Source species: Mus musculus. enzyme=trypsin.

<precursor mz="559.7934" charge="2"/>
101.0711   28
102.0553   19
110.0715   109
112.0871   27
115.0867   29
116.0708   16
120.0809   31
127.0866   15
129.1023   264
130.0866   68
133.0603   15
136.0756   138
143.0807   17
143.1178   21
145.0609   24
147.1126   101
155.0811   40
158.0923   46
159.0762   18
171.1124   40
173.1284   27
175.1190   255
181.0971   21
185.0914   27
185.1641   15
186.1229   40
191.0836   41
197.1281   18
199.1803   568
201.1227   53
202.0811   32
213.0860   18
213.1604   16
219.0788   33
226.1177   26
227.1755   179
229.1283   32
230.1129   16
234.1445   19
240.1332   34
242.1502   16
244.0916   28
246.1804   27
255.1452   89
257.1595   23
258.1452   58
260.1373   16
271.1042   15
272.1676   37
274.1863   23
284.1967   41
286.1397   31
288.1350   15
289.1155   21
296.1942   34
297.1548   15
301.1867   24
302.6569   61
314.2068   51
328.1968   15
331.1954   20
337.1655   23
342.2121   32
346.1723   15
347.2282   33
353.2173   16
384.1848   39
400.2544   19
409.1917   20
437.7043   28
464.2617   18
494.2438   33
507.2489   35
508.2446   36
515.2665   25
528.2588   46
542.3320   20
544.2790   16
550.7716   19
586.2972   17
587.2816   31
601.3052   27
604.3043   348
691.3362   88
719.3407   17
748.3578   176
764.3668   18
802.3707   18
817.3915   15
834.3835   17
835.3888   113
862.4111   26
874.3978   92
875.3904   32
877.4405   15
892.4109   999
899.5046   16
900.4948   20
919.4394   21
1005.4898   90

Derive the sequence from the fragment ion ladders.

The precursor ion at m/z 559.7934 carries charge 2+, so its neutral mass is 1117.572 Da.

Here is the y series, read from the C-terminus and starting from water plus a proton (19.018):
y1 175.1190: +156.1012 = R
y(n) 507.2489: +332.1299 = a gap that this step does not resolve
y(n) 604.3043: +97.0554 = P
y(n) 691.3362: +87.0319 = S
y(n) 748.3578: +57.0216 = G
y(n) 835.3888: +87.0310 = S
y(n) 892.4109: +57.0221 = G
y(n) 1005.4898: +113.0789 = L/I
Gap between the last y ion and the whole peptide (MH+): 113.09 = L/I

From the N-terminus, the b series, with one proton (1.007) as its origin:
b2 227.1755: +226.1682 = perhaps L/I + L/I
b3 284.1967: +57.0212 = G

Sequence with mass gaps: LLGSGSP{332.1299}R. L is written for L/I.

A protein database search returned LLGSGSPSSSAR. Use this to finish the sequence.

332.1299: SSSA, 332.133 by calculation
Total: 1117.573 Da calculated, 1117.572 Da from the precursor.

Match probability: 0.99
Peak identities: 112.09 is immonium R-NH3 | 143.12 is internal LG-CO | 145.06 is internal GS | 158.09 is y1-NH3 | 159.08 is internal SA | 171.11 is internal LG | 175.12 is y1 | 185.09 is internal SP | 199.18 is a2 | 202.08 is internal GSG | 227.18 is b2 | 229.13 is y2-NH3 | 240.13 is internal LGS-H2O | 258.15 is internal LGS | 284.20 is b3 | 289.12 is internal GSGS | 302.66 is y6^2 | 337.17 is y7-H2O^2 | 346.17 is y7^2 | 353.22 is b4-H2O | 409.19 is y9-H2O^2 | 437.70 is y10-H2O^2 | 494.24 is y11-H2O^2 | 507.25 is y5 | 586.30 is y6-H2O | 587.28 is y6-NH3 | 604.30 is y6 | 691.34 is y7 | 748.36 is y8 | 835.39 is y9 | 874.40 is y10-H2O | 875.39 is y10-NH3 | 892.41 is y10 | 1005.49 is y11